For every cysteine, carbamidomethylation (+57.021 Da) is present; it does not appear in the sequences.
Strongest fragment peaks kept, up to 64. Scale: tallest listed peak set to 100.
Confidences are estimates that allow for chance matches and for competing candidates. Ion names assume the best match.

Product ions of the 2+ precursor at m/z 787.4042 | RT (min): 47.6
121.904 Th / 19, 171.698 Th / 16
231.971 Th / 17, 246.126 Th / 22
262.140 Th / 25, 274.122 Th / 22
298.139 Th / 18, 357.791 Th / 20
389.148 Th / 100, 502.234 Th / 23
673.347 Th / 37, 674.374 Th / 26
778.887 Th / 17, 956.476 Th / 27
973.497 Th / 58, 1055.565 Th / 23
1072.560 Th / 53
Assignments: y2 +DK 262.140, y6 674.374, y9 +NNA 973.497, y10 +V 1072.560, y12++ +CL 673.347, b3 +IDC 389.148, b4 +L 502.234, y9-NH3 956.476, y10-NH3 1055.565, p-NH3++ 778.887, int CL-CO 246.126, int CL 274.122
Proposed peptides:
1. IDCLVNNAGINKDK (fairly high)
Chemical formula: C65H112N20O23S | Theoretical neutral mass: 1572.7930 Da | Intensity explained: 83% | Backbone bonds with an ion: 6 of 13 | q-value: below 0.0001 | Organism: Bacillus atrophaeus | Precursor neutral mass: 1572.794 Da | Residues the ladder does not order: I1-D2, N6-A8, G9-K12, D13-K14

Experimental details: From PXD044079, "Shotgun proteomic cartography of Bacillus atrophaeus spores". The sample was sourced from Bacillus atrophaeus ATCC 9372. Sample details: strain: ATCC 9372; material: spores; extract: SDS-PAGE single band, trypsin digest. The proteins were cleaved with trypsin. These spectra were measured on Q Exactive HF.